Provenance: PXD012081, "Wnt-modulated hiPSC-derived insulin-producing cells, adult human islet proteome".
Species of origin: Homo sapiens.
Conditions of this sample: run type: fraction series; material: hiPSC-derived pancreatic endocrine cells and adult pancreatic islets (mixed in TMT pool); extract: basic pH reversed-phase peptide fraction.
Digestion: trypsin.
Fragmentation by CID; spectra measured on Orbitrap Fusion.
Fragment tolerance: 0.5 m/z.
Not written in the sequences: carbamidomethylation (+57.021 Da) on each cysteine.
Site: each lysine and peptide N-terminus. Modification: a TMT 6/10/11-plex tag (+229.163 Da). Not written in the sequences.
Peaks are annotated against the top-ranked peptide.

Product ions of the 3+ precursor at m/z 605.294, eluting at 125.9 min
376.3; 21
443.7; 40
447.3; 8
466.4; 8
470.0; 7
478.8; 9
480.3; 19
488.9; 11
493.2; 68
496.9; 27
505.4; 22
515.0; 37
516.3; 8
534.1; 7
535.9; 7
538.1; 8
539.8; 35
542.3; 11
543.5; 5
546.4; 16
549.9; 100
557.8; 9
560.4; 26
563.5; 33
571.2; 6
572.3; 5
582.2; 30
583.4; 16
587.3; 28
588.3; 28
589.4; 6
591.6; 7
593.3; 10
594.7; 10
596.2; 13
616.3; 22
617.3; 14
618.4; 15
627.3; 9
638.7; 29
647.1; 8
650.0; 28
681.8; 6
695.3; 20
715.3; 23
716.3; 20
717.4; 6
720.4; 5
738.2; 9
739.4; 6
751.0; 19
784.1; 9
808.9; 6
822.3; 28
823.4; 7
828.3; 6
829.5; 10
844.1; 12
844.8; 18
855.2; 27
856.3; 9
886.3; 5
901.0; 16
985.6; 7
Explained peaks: {"b6++": 480.3, "y7++": 496.9, "b7++": 560.4, "y4+": 582.2, "b3+": 588.3, "b3+ 13C": 589.4, "y5+": 695.3, "b5+": 822.3, "b5+ 13C": 823.4, "y6+": 855.2, "y6+ 13C": 856.3}
Proposed peptides: {"GWDYAHCLPYFR": "confident"}
Mods: only the fixed ones
Chemical formula: C83[13C]4H117N20[15N]O20S
Calculated monoisotopic mass: 1812.8609 Da
Share of listed intensity explained: 21%
Backbone bonds with an ion: 5 of 11
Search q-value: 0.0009
From protein: Choline dehydrogenase, mitochondrial (CHDH, Q8NE62)
Residues: 157-168
Order not shown by the fragments: G1-D3, Y4-A5, P9-R12